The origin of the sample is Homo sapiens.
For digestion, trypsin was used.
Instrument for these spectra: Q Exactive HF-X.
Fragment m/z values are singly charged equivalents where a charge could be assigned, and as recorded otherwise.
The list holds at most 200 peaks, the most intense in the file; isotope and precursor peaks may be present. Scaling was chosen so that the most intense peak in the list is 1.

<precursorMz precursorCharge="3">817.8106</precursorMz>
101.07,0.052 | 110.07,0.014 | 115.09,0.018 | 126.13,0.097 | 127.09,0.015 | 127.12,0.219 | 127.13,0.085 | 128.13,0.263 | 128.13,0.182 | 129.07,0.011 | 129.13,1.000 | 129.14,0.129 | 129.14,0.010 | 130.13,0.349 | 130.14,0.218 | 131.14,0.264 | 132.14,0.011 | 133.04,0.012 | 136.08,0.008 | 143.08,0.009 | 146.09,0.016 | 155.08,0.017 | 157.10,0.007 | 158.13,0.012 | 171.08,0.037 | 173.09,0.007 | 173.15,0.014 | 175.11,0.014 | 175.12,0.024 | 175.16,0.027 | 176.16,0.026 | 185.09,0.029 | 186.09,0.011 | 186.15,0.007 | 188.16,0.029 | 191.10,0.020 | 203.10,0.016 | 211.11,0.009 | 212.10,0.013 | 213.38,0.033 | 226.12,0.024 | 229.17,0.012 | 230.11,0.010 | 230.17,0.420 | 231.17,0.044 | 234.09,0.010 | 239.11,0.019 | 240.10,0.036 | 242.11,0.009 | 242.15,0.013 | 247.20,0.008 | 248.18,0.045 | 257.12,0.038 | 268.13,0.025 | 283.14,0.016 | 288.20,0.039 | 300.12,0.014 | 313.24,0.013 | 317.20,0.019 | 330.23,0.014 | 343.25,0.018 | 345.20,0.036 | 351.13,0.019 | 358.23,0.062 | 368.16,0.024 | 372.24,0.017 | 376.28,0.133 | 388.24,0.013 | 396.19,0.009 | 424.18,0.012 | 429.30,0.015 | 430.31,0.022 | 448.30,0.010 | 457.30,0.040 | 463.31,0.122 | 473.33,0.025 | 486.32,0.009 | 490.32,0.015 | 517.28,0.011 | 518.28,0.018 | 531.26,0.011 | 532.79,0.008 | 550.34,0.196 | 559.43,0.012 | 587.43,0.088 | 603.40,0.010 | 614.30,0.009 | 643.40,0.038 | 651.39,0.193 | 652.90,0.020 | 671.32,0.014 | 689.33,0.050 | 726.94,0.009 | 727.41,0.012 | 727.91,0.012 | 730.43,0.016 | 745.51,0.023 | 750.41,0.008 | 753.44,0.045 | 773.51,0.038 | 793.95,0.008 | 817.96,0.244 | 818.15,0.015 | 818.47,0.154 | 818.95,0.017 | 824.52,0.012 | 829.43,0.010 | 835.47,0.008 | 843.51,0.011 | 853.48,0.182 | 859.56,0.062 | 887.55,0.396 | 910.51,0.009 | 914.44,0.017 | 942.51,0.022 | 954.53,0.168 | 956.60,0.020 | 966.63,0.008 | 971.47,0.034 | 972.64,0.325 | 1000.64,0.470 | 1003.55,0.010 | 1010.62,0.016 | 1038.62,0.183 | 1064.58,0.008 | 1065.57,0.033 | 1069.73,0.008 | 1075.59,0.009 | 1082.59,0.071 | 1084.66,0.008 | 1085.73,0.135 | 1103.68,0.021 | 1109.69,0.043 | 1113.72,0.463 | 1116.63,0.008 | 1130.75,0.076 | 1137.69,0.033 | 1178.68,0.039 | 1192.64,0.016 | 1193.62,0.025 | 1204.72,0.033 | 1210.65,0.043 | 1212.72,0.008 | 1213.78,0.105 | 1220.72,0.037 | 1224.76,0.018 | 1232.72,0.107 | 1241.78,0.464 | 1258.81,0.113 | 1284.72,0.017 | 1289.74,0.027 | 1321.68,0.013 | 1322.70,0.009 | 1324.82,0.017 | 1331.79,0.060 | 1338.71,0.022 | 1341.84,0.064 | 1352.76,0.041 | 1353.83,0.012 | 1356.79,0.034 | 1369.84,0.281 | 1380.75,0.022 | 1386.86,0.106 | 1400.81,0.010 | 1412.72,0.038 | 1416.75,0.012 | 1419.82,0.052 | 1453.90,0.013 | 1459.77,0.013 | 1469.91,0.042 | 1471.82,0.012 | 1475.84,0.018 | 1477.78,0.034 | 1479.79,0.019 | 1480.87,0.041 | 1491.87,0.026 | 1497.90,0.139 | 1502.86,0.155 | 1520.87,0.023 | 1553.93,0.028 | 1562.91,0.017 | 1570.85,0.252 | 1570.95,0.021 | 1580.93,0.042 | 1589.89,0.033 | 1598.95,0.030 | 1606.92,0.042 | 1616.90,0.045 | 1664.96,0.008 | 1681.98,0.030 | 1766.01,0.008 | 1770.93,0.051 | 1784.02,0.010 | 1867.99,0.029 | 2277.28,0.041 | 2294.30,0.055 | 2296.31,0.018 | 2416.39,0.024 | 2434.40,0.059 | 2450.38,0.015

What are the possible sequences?
[+229.1629]-K[+229.1629]WNLLQQQTTTTSSK[+229.1629]
Confidence: 99%

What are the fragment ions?
129.13 reporter ion | 1000.64 b4+ | 1241.78 b6+ | 1113.72 b5+ | 230.17 cleaved tag | 887.55 b3+ | 130.13 reporter ion | 972.64 a4+ | 1369.84 b7+ | 131.14 reporter ion | 128.13 reporter ion | 127.12 reporter ion | 130.14 reporter ion | 550.34 y3+ | 651.39 y4+ | 128.13 reporter ion | 853.48 y6+ | 954.53 y7+ | 1497.90 b8+ | 1085.73 a5+ | 376.28 y1+ | 129.14 reporter ion | 463.31 y2+ | 1213.78 a6+ | 126.13 reporter ion | 587.43 b1+ | 127.13 reporter ion | 1082.59 y8+ | 1341.84 a7+ | 859.56 a3+ | 101.07 immonium Q | 231.17 cleaved tag M+1 | 1210.65 y9+ | 1580.93 b9-H2O+ | 1469.91 a8+ | 1480.87 b8-NH3+ | 257.12 internal-QQ | 773.51 b2+ | 1065.57 y8-NH3+ | 1681.98 b10-H2O+ | 1598.95 b9+ | 185.09 internal-TT-H2O | 1193.62 y9-NH3+ | 745.51 a2+ | 1338.71 y10+ | 1570.95 a9+ | 1224.76 b6-NH3+ | 1192.64 y9-H2O+ | 203.10 internal-TT | 175.11 internal-TT-CO | 1321.68 y10-NH3+ | 242.15 internal-LQ | 212.10 internal-QT-H2O | 559.43 a1+ | 132.14 reporter ion M+1 | 1784.02 b11-NH3+ | 230.11 internal-QT | 129.14 reporter ion | 835.47 y6-H2O+ | 532.79 y8-H2O++ | 1064.58 y8-H2O+

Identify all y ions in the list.
y1, y2, y3, y4, y6, y7, y8, y9 and y10.

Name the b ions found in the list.
b1, b2, b3, b4, b5, b6, b7, b8 and b9.

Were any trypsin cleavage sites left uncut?
Total missed: 1 (after K1).

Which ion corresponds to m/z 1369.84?
For m/z 1369.84, the assignment is b7+: the first 7 residues (KWNLLQQ), charge 1+.